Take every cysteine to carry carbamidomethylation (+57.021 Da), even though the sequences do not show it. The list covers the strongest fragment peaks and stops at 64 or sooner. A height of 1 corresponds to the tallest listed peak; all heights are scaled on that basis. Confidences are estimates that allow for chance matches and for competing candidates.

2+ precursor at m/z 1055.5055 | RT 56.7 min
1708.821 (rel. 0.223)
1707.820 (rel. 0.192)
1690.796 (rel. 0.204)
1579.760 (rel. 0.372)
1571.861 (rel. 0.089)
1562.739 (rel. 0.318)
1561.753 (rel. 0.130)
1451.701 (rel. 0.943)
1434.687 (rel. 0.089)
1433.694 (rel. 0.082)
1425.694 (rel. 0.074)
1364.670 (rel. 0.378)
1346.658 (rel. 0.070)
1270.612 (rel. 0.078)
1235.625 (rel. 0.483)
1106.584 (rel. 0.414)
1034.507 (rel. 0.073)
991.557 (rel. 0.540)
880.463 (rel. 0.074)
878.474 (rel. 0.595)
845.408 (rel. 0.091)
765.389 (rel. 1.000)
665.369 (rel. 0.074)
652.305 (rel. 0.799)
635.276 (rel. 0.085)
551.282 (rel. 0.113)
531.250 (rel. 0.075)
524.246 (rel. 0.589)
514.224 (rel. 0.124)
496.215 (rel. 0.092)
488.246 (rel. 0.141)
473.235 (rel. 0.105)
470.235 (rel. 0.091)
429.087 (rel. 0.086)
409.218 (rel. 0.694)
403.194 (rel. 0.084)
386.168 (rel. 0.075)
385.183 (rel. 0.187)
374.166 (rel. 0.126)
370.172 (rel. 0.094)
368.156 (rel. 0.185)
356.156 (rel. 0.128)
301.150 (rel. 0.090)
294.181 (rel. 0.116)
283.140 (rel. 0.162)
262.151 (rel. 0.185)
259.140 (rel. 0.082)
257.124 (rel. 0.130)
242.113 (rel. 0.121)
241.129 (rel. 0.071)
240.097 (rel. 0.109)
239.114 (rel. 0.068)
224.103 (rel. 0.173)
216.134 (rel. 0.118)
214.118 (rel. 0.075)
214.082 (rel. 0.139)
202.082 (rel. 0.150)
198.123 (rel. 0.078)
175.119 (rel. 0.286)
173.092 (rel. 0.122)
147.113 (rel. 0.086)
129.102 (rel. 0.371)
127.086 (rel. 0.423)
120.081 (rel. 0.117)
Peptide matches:
#1 [Carbamyl]-GSSKQQSEEDLLLQDFSR	likely, 80%
#2 GSSK[Carbamyl]QQSEEDLLLQDFSR	unlikely, 20%
The fragments leave the site open.
From protein: Translocon-associated protein subunit gamma (SSR3, Q9UNL2); Location: 5-22; Organism: Homo sapiens; Observed mass: 2108.996 Da
Explained peaks (best match):
1708.821 (rel. 0.223) <y(14) isotope>
1707.820 (rel. 0.192) <y(14)>
1690.796 (rel. 0.204) <y(14)-NH3>
1579.760 (rel. 0.372) <y(13)>
1571.861 (rel. 0.089) <?>
1562.739 (rel. 0.318) <y(13)-NH3>
1561.753 (rel. 0.130) <y(13)-H2O>
1451.701 (rel. 0.943) <y(12)>
1434.687 (rel. 0.089) <y(12)-NH3>
1433.694 (rel. 0.082) <y(12)-H2O>
1425.694 (rel. 0.074) <?>
1364.670 (rel. 0.378) <y(11)>
1346.658 (rel. 0.070) <y(11)-H2O>
1270.612 (rel. 0.078) <?>
1235.625 (rel. 0.483) <y(10)>
1106.584 (rel. 0.414) <y(9)>
1034.507 (rel. 0.073) <?>
991.557 (rel. 0.540) <y(8)>
880.463 (rel. 0.074) <?>
878.474 (rel. 0.595) <y(7)>
845.408 (rel. 0.091) <y(14)-H2O++>
765.389 (rel. 1.000) <y(6)>
665.369 (rel. 0.074) <?>
652.305 (rel. 0.799) <y(5)>
635.276 (rel. 0.085) <y(5)-NH3>
551.282 (rel. 0.113) <?>
531.250 (rel. 0.075) <b(5)>
524.246 (rel. 0.589) <y(4)>
514.224 (rel. 0.124) <b(5)-NH3>
496.215 (rel. 0.092) <?>
488.246 (rel. 0.141) <?>
473.235 (rel. 0.105) <?>
470.235 (rel. 0.091) <?>
429.087 (rel. 0.086) <?>
409.218 (rel. 0.694) <y(3)>
403.194 (rel. 0.084) <b(4)>
386.168 (rel. 0.075) <b(4)-NH3>
385.183 (rel. 0.187) <b(4)-H2O>
374.166 (rel. 0.126) <?>
370.172 (rel. 0.094) <?>
368.156 (rel. 0.185) <?>
356.156 (rel. 0.128) <?>
301.150 (rel. 0.090) <?>
294.181 (rel. 0.116) <?>
283.140 (rel. 0.162) <?>
262.151 (rel. 0.185) <y(2)>
259.140 (rel. 0.082) <?>
257.124 (rel. 0.130) <internal-QQ>
242.113 (rel. 0.121) <?>
241.129 (rel. 0.071) <?>
240.097 (rel. 0.109) <?>
239.114 (rel. 0.068) <?>
224.103 (rel. 0.173) <?>
216.134 (rel. 0.118) <internal-SK>
214.118 (rel. 0.075) <?>
214.082 (rel. 0.139) <?>
202.082 (rel. 0.150) <?>
198.123 (rel. 0.078) <internal-SK-H2O>
175.119 (rel. 0.286) <y(1)>
173.092 (rel. 0.122) <?>
147.113 (rel. 0.086) <?>
129.102 (rel. 0.371) <?>
127.086 (rel. 0.423) <?>
120.081 (rel. 0.117) <imm(F)>

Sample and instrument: The biological material was derived from Homo sapiens. The sample: clinical group: histologically normal; time: adult; material: adrenal gland; extract: SDS-PAGE gel protein fractionation; method: gel fractionation, LTQ Orbitrap Velos; fraction: 25. The peptides result from digestion with trypsin. Fragmentation technique: HCD.